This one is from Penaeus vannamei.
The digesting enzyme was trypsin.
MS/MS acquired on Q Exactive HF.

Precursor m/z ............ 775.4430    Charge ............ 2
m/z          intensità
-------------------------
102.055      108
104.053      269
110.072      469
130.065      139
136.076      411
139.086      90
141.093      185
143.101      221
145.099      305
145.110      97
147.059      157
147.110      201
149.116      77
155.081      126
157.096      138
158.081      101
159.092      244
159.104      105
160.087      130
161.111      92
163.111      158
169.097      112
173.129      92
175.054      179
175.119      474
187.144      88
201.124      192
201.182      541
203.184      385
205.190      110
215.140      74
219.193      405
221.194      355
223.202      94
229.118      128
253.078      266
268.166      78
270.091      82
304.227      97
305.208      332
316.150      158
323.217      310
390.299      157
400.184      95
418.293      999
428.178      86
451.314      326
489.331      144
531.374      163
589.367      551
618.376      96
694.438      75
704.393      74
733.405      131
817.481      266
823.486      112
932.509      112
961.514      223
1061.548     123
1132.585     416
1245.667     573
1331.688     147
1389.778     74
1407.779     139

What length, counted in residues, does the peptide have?
Peptide length = 11 residues.

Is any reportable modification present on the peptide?
Yes. Mods: an iTRAQ 8-plex tag on the N-terminus.

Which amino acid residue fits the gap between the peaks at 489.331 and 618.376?
Difference 129.045, in line with glutamate (E) (residue mass 129.043).

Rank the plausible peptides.
  [iTRAQ8plex]-LAEDLDITSLR	0.99

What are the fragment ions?
102.055 → immonium E
175.119 → y1
390.299 → a1
418.293 → b1
489.331 → b2
589.367 → y5
618.376 → b3
704.393 → y6
733.405 → b4
817.481 → y7
932.509 → y8
961.514 → b6
1061.548 → y9
1132.585 → y10

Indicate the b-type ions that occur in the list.
b1, b2, b3, b4 and b6.

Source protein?
BTB domain-containing protein (C7M84_002797, A0A423TPY0), residues 381 to 391.

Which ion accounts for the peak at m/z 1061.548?
m/z 1061.548 = y9; the last 9 residues (EDLDITSLR), charge 1+.